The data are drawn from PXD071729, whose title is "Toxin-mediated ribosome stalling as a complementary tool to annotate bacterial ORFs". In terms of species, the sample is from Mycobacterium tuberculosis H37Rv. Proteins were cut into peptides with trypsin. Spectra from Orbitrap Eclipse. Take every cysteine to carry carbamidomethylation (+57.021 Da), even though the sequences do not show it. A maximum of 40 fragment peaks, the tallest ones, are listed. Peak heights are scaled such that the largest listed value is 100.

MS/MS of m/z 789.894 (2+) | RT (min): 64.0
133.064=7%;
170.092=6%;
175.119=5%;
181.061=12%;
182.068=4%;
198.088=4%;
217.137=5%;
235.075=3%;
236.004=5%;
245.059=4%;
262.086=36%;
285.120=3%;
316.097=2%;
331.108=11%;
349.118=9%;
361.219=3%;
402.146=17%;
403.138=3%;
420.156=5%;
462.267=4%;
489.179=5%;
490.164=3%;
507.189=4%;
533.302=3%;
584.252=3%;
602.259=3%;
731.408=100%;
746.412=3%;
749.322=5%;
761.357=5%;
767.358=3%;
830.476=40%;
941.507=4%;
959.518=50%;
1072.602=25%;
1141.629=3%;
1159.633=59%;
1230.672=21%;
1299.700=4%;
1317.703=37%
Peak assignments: 175.119 y(1) +R; 361.219 y(3) +SV; 462.267 y(4) +T; 533.302 y(5) +A; 731.408 y(7) +PT; 830.476 y(8) +V; 959.518 y(9) +E; 1072.602 y(10) +L; 1159.633 y(11) +S; 1230.672 y(12) +A; 1317.703 y(13) +S; 262.086 b(2) +NM(+15.99); 349.118 b(3) +S; 420.156 b(4) +A; 507.189 b(5) +S; 749.322 b(7) +LE; 941.507 y(9)-H2O; 1141.629 y(11)-H2O; 1299.700 y(13)-H2O; 198.088 b(2)-CH4SO; 245.059 b(2)-NH3; 285.120 b(3)-CH4SO; 331.108 b(3)-H2O; 402.146 b(4)-H2O; 489.179 b(5)-H2O; 490.164 b(5)-NH3; 602.259 b(6)-H2O; 235.075 internal M(+15.99)S
Shortlist: {"NM(+15.99)SASLEVPTATSVR": "confident, 99%"}
Monoisotopic mass: 1577.7719 Da | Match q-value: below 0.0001 | Protein: Multifunctional 2-oxoglutarate metabolism enzyme (kgd, P9WIS5) | Species: Mycobacterium tuberculosis | Precursor neutral mass: 1577.773 Da | Order taken from the database: N1-M2, P9-T10, S13-V14